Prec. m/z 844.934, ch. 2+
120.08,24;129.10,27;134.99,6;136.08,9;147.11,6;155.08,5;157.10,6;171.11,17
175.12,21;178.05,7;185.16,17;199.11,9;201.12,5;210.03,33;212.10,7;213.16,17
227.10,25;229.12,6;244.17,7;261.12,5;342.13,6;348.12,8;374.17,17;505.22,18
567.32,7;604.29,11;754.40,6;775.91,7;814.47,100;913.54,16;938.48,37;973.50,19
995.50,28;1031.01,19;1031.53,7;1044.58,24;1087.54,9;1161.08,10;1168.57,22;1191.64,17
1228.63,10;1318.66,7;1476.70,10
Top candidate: GVDPEFMVPGVELATK
Est. probability: 90%
Also possible: none in contention
Modified residues: none
Matched intensity: 40%
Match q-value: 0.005
Precursor neutral mass: 1687.853 Da
What each peak is: 814.47: y8; 129.10: a2; 120.08: F immonium; 1044.58: y10; 505.22: internal PEFM; 1191.64: y11; 374.17: internal PEF; 913.54: y9; 567.32: internal PGVELA; 342.13: internal DPE; 157.10: b2; 147.11: y1

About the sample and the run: Digestion protease: trypsin. Which instrument? Q Exactive.